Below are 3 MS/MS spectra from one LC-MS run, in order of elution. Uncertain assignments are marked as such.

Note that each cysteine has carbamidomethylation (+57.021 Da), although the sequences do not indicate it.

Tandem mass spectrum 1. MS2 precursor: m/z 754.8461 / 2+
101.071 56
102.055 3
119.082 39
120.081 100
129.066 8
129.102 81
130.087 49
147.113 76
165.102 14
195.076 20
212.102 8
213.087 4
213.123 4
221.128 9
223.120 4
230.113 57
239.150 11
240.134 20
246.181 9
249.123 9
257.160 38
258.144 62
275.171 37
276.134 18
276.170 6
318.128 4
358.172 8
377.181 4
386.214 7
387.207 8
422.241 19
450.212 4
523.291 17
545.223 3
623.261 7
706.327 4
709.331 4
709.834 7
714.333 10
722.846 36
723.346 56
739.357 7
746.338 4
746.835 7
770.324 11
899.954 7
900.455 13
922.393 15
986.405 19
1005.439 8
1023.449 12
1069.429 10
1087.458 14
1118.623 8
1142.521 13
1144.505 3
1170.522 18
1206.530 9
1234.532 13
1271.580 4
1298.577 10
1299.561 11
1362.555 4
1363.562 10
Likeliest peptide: M[+15.9949]REW[+3.9949]FSETFQK
Probability: 85%
Runners-up: another sequence or form (15%)
Precursor error: +0.7 ppm | Source protein: Apolipoprotein C-I (APOC1, P02654)
Annotated peaks:
101.071 56 immonium Q
102.055 3 immonium E
119.082 39 ?
120.081 100 immonium F
129.066 8 ?
129.102 81 y1-H2O
130.087 49 y1-NH3
147.113 76 y1
165.102 14 ?
195.076 20 ?
212.102 8 ?
213.087 4 ?
213.123 4 ?
221.128 9 ?
223.120 4 ?
230.113 57 ?
239.150 11 ?
240.134 20 ?
246.181 9 ?
249.123 9 ?
257.160 38 y2-H2O
258.144 62 y2-NH3
275.171 37 y2
276.134 18 ?
276.170 6 ?
318.128 4 internal SET
358.172 8 ?
377.181 4 internal TFQ
386.214 7 ?
387.207 8 ?
422.241 19 y3
450.212 4 ?
523.291 17 y4
545.223 3 ?
623.261 7 b4
706.327 4 b5-CH4SO
709.331 4 ?
709.834 7 ?
714.333 10 ?
722.846 36 prec-CH4SO++
723.346 56 prec-CH4SO++ isotope
739.357 7 y6
746.338 4 prec-NH3++
746.835 7 prec-NH3++ isotope
770.324 11 b5
899.954 7 ?
900.455 13 ?
922.393 15 ?
986.405 19 b7
1005.439 8 ?
1023.449 12 b8-CH4SO
1069.429 10 b8-H2O
1087.458 14 b8
1118.623 8 ?
1142.521 13 ?
1144.505 3 ?
1170.522 18 b9-CH4SO
1206.530 9 a9
1234.532 13 b9
1271.580 4 ?
1298.577 10 b10-CH4SO
1299.561 11 ?
1362.555 4 b10
1363.562 10 ?

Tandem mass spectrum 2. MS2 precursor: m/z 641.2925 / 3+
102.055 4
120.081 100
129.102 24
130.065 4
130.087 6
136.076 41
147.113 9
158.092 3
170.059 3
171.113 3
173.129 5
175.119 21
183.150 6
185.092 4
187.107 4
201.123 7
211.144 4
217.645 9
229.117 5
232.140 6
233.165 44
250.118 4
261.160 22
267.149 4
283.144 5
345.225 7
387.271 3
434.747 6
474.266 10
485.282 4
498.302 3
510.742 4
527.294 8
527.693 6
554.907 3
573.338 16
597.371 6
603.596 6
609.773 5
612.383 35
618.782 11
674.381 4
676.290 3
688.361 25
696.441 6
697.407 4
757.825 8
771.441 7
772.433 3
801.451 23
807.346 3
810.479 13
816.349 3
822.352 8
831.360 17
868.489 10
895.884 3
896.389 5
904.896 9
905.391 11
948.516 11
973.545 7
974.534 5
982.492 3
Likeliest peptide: IFFYDSENPPASEVLR, carrying a calcium ion in place of two protons (+37.947 Da) at an undetermined site
Probability: 90%
Source protein: Serum paraoxonase/arylesterase 1 (PON1, P27169)
Annotated peaks:
102.055 4 immonium E
120.081 100 immonium F
129.102 24 ?
130.065 4 ?
130.087 6 ?
136.076 41 immonium Y
147.113 9 ?
158.092 3 y1-NH3
170.059 3 ?
171.113 3 ?
173.129 5 ?
175.119 21 y1
183.150 6 ?
185.092 4 ?
187.107 4 ?
201.123 7 internal EV-CO
211.144 4 ?
217.645 9 ?
229.117 5 internal EV
232.140 6 ?
233.165 44 a2
250.118 4 ?
261.160 22 b2
267.149 4 ?
283.144 5 ?
345.225 7 ?
387.271 3 y3
434.747 6 y8++
474.266 10 ?
485.282 4 ?
498.302 3 y4-H2O
510.742 4 ?
527.294 8 ?
527.693 6 ?
554.907 3 ?
573.338 16 ?
597.371 6 ?
603.596 6 y15+++
609.773 5 y11-H2O++
612.383 35 ?
618.782 11 y11++
674.381 4 y6
676.290 3 y12++
688.361 25 ?
696.441 6 ?
697.407 4 ?
757.825 8 y13++
771.441 7 y7
772.433 3 ?
801.451 23 ?
807.346 3 ?
810.479 13 ?
816.349 3 ?
822.352 8 y14-H2O++
831.360 17 y14++
868.489 10 y8
895.884 3 y15-H2O++
896.389 5 y15-NH3++
904.896 9 y15++
905.391 11 y15++ isotope
948.516 11 ?
973.545 7 ?
974.534 5 ?
982.492 3 ?

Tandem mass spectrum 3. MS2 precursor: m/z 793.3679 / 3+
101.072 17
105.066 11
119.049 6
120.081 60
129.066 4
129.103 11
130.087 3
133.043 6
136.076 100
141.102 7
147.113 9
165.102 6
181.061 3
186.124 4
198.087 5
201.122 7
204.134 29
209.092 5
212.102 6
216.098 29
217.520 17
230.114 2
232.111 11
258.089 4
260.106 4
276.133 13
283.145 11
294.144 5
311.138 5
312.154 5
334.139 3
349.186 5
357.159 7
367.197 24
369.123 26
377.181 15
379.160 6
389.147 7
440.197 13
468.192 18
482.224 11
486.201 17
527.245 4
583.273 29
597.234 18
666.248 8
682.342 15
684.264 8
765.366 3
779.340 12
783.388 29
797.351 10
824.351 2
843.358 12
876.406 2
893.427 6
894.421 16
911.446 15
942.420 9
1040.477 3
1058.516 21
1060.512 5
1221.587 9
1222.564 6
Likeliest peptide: EPCVESLVS[+27.9949]QYFQTVTDYGK
Probability: 55%
Runners-up: EPCVES[+27.9949]LVSQYFQTVTDYGK (15%); another sequence or form (30%)
The peaks do not settle the modification site.
Annotated peaks under the best match:
101.072 17 immonium Q
105.066 11 ?
119.049 6 ?
120.081 60 immonium F
129.066 4 ?
129.103 11 y1-H2O
130.087 3 y1-NH3
133.043 6 immonium C(cam)
136.076 100 immonium Y
141.102 7 ?
147.113 9 y1
165.102 6 ?
181.061 3 ?
186.124 4 y2-H2O
198.087 5 ?
201.122 7 internal SL
204.134 29 y2
209.092 5 b2-H2O
212.102 6 internal QT-H2O
216.098 29 ?
217.520 17 ?
230.114 2 internal QT
232.111 11 internal CV-CO
258.089 4 internal PC
260.106 4 internal CV
276.133 13 internal FQ
283.145 11 internal YF-CO
294.144 5 ?
311.138 5 internal YF
312.154 5 ?
334.139 3 ?
349.186 5 y3-H2O
357.159 7 internal PCV
367.197 24 y3
369.123 26 b3-H2O
377.181 15 internal FQT
379.160 6 ?
389.147 7 internal CVE
440.197 13 ?
468.192 18 b4-H2O
482.224 11 y4
486.201 17 b4
527.245 4 ?
583.273 29 y5
597.234 18 b5-H2O
666.248 8 ?
682.342 15 y6
684.264 8 b6-H2O
765.366 3 ?
779.340 12 ?
783.388 29 y7
797.351 10 b7-H2O
824.351 2 ?
843.358 12 ?
876.406 2 ?
893.427 6 ?
894.421 16 y8-NH3
911.446 15 y8
942.420 9 ?
1040.477 3 ?
1058.516 21 y9
1060.512 5 ?
1221.587 9 y10
1222.564 6 ?

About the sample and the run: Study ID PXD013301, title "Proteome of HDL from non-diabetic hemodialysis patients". The sample material stems from Homo sapiens. The study characterises the protein composition of HDL particles isolated from plasma of non-diabetic hemodialysis patients and compares it with HDL from healthy potential kidney donors. Label-free quantification identifies HDL proteins that are more or less abundant in hemodialysis patients. Conditions of this sample: material: HDL from plasma; clinical group: healthy control (potential kidney donor). Protein digestion was performed with trypsin. The experiment used Q Exactive as its mass spectrometer.